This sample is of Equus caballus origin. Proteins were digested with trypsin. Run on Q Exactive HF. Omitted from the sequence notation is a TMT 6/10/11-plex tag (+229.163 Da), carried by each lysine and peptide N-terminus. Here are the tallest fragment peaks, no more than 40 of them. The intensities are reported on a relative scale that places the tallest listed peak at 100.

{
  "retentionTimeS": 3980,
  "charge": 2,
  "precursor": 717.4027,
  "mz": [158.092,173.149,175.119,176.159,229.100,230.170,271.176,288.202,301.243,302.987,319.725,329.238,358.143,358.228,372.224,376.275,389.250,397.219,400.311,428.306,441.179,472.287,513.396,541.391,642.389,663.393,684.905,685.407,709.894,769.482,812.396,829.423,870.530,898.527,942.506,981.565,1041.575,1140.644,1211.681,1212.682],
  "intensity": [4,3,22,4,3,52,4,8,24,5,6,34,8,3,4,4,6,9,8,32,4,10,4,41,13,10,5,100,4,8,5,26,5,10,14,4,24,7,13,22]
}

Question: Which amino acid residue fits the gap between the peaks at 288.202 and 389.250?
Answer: Measured gap 101.048 versus residue mass 101.048: a match to threonine (T).

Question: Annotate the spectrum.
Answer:
  158.092 y1-NH3
  175.119 y1
  230.170 intact tag
  271.176 y2-NH3
  288.202 y2
  301.243 a1
  329.238 b1
  358.143 int. PME
  372.224 y3-NH3
  389.250 y3
  400.311 a2
  428.306 b2
  472.287 y4-CH4SO
  513.396 a3
  541.391 b3
  685.407 precursor-CH4SO^2+
  769.482 b5
  829.423 y7-CH4SO
  870.530 a6
  898.527 b6
  942.506 y8-CH4SO
  981.565 b7-CH4SO
  1041.575 y9-CH4SO

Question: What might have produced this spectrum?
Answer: VVLPMEM[+15.9949]TIR
ID confidence: firm

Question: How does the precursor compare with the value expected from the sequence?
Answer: The m/z should be 717.4065 in theory, so the error is -5.3 ppm.

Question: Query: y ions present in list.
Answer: y1, y2 and y3.

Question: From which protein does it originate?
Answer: Cytochrome c oxidase subunit 2 (MT-CO2, P48660), residues 142 to 151; it is shared, with other genes numbering 3.